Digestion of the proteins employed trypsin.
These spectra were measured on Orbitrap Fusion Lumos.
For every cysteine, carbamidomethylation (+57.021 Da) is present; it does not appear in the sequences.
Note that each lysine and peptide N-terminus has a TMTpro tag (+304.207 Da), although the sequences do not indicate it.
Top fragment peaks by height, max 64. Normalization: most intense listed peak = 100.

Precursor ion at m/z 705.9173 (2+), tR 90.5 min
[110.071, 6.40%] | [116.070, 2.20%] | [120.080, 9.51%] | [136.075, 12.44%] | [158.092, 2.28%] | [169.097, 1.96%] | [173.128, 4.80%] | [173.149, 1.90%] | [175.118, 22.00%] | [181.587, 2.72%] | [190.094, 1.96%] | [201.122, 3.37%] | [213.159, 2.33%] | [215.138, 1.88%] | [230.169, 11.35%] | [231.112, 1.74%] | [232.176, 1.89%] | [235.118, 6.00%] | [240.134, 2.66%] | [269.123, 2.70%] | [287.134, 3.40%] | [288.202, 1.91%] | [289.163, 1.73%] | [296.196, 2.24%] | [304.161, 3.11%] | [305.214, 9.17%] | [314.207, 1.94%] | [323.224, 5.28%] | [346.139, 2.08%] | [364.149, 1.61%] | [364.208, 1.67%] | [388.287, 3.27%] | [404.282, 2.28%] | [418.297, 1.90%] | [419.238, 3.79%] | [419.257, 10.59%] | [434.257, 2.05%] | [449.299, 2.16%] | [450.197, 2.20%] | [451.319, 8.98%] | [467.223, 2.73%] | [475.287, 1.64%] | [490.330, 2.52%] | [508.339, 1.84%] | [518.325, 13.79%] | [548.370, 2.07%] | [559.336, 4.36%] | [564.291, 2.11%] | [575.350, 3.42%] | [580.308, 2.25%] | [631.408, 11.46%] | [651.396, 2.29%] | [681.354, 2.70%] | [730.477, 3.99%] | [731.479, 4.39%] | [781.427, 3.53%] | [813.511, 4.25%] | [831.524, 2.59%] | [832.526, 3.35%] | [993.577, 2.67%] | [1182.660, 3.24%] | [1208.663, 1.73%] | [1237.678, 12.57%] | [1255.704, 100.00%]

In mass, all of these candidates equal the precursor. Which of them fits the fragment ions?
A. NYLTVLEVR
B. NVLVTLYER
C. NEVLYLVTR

Option B: NVLVTLYER.

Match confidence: very strong
Peak annotations:
175.118	y1 +R
304.161	y2 +E
467.223	y3 +Y
580.308	y4 +L
681.354	y5 +T
419.257	b1 +N
518.325	b2 +V
631.408	b3 +L
730.477	b4 +V
831.524	b5 +T
158.092	y1-NH3
287.134	y2-NH3
450.197	y3-NH3
813.511	b5-H2O
490.330	a2
296.196	int. LVT-H2O
314.207	int. LVT
136.075	Imm-Y
305.214	tag ion